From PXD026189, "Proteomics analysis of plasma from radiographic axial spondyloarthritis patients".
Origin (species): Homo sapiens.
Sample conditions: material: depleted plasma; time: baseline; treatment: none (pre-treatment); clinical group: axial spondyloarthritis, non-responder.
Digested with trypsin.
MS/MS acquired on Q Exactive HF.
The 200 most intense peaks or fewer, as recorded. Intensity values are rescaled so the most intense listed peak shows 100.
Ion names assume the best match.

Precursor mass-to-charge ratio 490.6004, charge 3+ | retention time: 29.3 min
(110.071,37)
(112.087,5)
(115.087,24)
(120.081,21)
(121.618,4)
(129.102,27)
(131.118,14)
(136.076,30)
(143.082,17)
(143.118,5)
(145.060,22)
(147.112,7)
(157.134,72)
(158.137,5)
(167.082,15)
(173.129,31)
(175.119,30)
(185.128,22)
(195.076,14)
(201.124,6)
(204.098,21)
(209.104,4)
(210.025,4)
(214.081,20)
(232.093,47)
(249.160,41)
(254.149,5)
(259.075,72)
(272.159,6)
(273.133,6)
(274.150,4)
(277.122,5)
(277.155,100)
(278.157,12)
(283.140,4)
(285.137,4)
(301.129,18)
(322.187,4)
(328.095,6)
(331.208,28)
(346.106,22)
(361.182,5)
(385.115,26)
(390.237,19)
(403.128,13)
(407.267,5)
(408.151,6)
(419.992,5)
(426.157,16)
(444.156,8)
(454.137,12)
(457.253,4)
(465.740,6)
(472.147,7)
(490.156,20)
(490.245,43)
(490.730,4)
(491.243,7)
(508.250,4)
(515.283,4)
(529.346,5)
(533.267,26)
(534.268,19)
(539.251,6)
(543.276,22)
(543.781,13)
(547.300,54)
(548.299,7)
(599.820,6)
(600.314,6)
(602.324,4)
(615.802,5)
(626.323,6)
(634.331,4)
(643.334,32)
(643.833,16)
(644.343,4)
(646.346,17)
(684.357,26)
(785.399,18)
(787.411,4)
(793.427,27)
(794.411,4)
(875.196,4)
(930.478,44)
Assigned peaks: 110.07 (immonium H); 112.09 (immonium R-NH3); 120.08 (immonium F); 157.13 (a(2)); 158.14 (a(2) 13C); 175.12 (y(1)); 185.13 (b(2)); 254.15 (b(3)-H2O); 272.16 (b(3)); 274.15 (y(4) 2+); 322.19 (y(2)); 457.25 (y(7) 2+); 543.28 (y(9) 2+); 543.78 (y(9) 2+ 13C); 547.30 (y(4)); 548.30 (y(4) 13C); 599.82 (y(10) 2+); 634.33 (y(11)-H2O 2+); 643.33 (y(11) 2+); 643.83 (y(11) 2+ 13C); 684.36 (y(5)); 785.40 (y(6))
Peptide matches:
1) ALSLGDKTHPQFR (prob. 99%)
Theoretical neutral mass: 1468.7787 Da; Matched intensity: 29%; Bonds covered: 9 of 12; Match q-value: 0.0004; From protein: Complement C5 (C5, P01031); Position in protein: 1194-1206; Taxon: Homo sapiens; Cleavage: one end was not made by the enzyme; Order not shown by the fragments: A1-L2, G5-D6, P10-Q11